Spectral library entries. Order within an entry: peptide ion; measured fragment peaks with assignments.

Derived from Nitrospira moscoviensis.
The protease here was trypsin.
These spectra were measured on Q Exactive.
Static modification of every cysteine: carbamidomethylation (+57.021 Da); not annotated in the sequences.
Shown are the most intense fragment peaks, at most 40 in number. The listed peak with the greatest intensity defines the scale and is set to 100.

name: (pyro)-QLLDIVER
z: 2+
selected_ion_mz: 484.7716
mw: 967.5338
ions:
- {m_z: 70.065, I: 6.7}
- {m_z: 72.081, I: 8.2, assignment: "imm V"}
- {m_z: 72.224, I: 55.7}
- {m_z: 75.256, I: 7.6}
- {m_z: 84.081, I: 7.6}
- {m_z: 86.097, I: 100.0, assignment: "imm L/I"}
- {m_z: 96.946, I: 8.5}
- {m_z: 111.081, I: 7.0}
- {m_z: 153.584, I: 8.4}
- {m_z: 175.118, I: 22.4, assignment: "y(1)"}
- {m_z: 209.049, I: 8.4}
- {m_z: 218.760, I: 7.0}
- {m_z: 229.117, I: 17.6, assignment: "int. LD"}
- {m_z: 304.160, I: 15.5, assignment: "y(2)"}
- {m_z: 310.206, I: 7.0}
- {m_z: 356.861, I: 7.6}
- {m_z: 363.774, I: 7.7}
- {m_z: 403.227, I: 19.7, assignment: "y(3)"}
- {m_z: 407.229, I: 10.5}
- {m_z: 448.801, I: 6.9}
- {m_z: 467.240, I: 7.3}
- {m_z: 516.314, I: 15.3, assignment: "y(4)"}
- {m_z: 631.336, I: 13.2, assignment: "y(5)"}
- {m_z: 930.063, I: 7.2}
Estimated confidence: confident

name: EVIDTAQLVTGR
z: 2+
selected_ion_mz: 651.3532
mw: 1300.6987
ions:
- {m_z: 101.071, I: 15.6, assignment: "imm Q"}
- {m_z: 102.055, I: 14.1, assignment: "a(1)"}
- {m_z: 110.071, I: 14.1}
- {m_z: 112.076, I: 14.1}
- {m_z: 115.086, I: 12.5}
- {m_z: 120.081, I: 16.5}
- {m_z: 129.102, I: 39.7}
- {m_z: 130.086, I: 29.0}
- {m_z: 133.042, I: 70.0}
- {m_z: 136.075, I: 90.8}
- {m_z: 141.065, I: 30.3}
- {m_z: 147.112, I: 28.7}
- {m_z: 157.133, I: 21.5}
- {m_z: 158.092, I: 11.1, assignment: "y(1)-17"}
- {m_z: 175.119, I: 39.2, assignment: "y(1)"}
- {m_z: 183.112, I: 29.6}
- {m_z: 201.122, I: 100.0, assignment: "a(2)"}
- {m_z: 209.050, I: 10.7}
- {m_z: 211.106, I: 12.2, assignment: "b(2)-18"}
- {m_z: 217.081, I: 15.6}
- {m_z: 228.133, I: 43.4}
- {m_z: 229.099, I: 15.2}
- {m_z: 229.118, I: 48.4, assignment: "b(2)"}
- {m_z: 257.094, I: 18.9}
- {m_z: 276.165, I: 25.8}
- {m_z: 328.130, I: 33.5}
- {m_z: 333.186, I: 30.9, assignment: "y(3)"}
- {m_z: 345.158, I: 14.6}
- {m_z: 355.069, I: 12.8}
- {m_z: 359.026, I: 36.2}
- {m_z: 397.153, I: 29.3}
- {m_z: 432.252, I: 26.8, assignment: "y(4)"}
- {m_z: 470.353, I: 12.4}
- {m_z: 545.338, I: 15.7, assignment: "y(5)"}
- {m_z: 673.390, I: 24.5, assignment: "y(6)"}
- {m_z: 744.428, I: 31.5, assignment: "y(7)"}
- {m_z: 845.477, I: 40.5, assignment: "y(8)"}
- {m_z: 960.506, I: 36.4, assignment: "y(9)"}
- {m_z: 961.489, I: 22.6}
- {m_z: 1073.567, I: 32.1}
Estimated confidence: confident

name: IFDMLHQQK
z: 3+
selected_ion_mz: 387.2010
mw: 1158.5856
ions:
- {m_z: 84.081, I: 14.9, assignment: "imm K-17"}
- {m_z: 86.097, I: 100.0, assignment: "imm L/I"}
- {m_z: 104.053, I: 10.9, assignment: "imm M"}
- {m_z: 110.071, I: 13.6, assignment: "imm H"}
- {m_z: 120.080, I: 67.2, assignment: "imm F"}
- {m_z: 129.054, I: 2.5}
- {m_z: 129.102, I: 15.6, assignment: "y(1)-18"}
- {m_z: 130.065, I: 2.3}
- {m_z: 130.086, I: 6.3, assignment: "y(1)-17"}
- {m_z: 134.059, I: 2.7}
- {m_z: 147.064, I: 2.3}
- {m_z: 147.112, I: 7.5, assignment: "y(1)"}
- {m_z: 171.075, I: 5.7}
- {m_z: 186.087, I: 5.5}
- {m_z: 191.117, I: 2.3}
- {m_z: 217.096, I: 6.9}
- {m_z: 217.135, I: 2.9}
- {m_z: 219.079, I: 7.5, assignment: "int. DM-28"}
- {m_z: 233.163, I: 5.6, assignment: "a(2)"}
- {m_z: 235.106, I: 8.1, assignment: "int. FD-28"}
- {m_z: 247.074, I: 3.8, assignment: "int. DM"}
- {m_z: 249.097, I: 2.3}
- {m_z: 251.148, I: 3.7, assignment: "int. LH"}
- {m_z: 257.246, I: 13.0}
- {m_z: 263.101, I: 13.8, assignment: "int. FD"}
- {m_z: 266.123, I: 8.8, assignment: "int. HQ"}
- {m_z: 270.647, I: 3.2, assignment: "y(4)(2+)"}
- {m_z: 327.189, I: 2.5, assignment: "y(5)(2+)"}
- {m_z: 376.170, I: 2.5}
- {m_z: 379.206, I: 2.2, assignment: "int. LHQ"}
- {m_z: 382.188, I: 2.3, assignment: "int. MLH"}
- {m_z: 385.216, I: 5.2, assignment: "y(3)-18"}
- {m_z: 392.707, I: 3.6, assignment: "y(6)(2+)"}
- {m_z: 403.228, I: 2.7, assignment: "y(3)"}
- {m_z: 450.220, I: 2.6, assignment: "y(7)(2+)"}
- {m_z: 497.214, I: 2.6, assignment: "int. DMLH"}
- {m_z: 540.287, I: 11.8, assignment: "y(4)"}
- {m_z: 653.369, I: 5.7, assignment: "y(5)"}
- {m_z: 784.408, I: 3.9, assignment: "y(6)"}
- {m_z: 899.436, I: 3.6, assignment: "y(7)"}
Estimated confidence: confident